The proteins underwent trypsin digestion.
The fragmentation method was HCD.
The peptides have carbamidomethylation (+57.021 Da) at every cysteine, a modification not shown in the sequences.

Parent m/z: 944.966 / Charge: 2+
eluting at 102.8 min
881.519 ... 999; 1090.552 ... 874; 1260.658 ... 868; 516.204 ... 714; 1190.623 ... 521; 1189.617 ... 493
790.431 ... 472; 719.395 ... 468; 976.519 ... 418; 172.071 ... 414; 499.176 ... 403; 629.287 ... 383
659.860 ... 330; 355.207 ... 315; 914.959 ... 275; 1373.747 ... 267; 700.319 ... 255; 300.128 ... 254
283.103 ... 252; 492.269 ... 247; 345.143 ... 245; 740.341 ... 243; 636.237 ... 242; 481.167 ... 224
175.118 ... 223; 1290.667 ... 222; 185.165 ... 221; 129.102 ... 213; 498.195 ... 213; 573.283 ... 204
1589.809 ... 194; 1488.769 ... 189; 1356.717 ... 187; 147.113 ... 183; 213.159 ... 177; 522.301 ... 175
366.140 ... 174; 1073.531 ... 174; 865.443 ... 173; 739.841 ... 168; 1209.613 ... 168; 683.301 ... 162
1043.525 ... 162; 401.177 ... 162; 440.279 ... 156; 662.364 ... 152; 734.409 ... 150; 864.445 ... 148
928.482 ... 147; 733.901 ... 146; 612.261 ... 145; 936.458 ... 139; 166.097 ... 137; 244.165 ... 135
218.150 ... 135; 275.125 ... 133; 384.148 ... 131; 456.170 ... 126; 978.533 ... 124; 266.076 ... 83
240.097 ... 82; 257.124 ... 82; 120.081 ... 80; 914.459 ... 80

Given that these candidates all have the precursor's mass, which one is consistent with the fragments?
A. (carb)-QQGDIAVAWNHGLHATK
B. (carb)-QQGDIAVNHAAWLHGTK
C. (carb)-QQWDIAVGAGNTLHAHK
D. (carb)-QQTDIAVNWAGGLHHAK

D: (carb)-QQTDIAVNWAGGLHHAK. The b and y ions that match come to 4 for A, 4 for B, 6 for C and 20 for D.

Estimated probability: 99%
Fragment ions:
129.102  y1-H2O
147.113  y1
172.071  b1
218.150  y2
275.125  HH internal
283.103  b2-NH3
300.128  b2
355.207  y3
384.148  b3-NH3
401.177  b3
492.269  y4
498.195  b4-H2O
499.176  b4-NH3
516.204  b4
612.261  b5-NH3
629.287  b5
662.364  y6
683.301  b6-NH3
700.319  b6
719.395  y7
790.431  y8
936.458  prec-NH3 2+
976.519  y9
1073.531  y10-NH3
1090.552  y10
1189.617  y11
1190.623  y11 M+1
1260.658  y12
1356.717  y13-NH3
1373.747  y13
1488.769  y14
1589.809  y15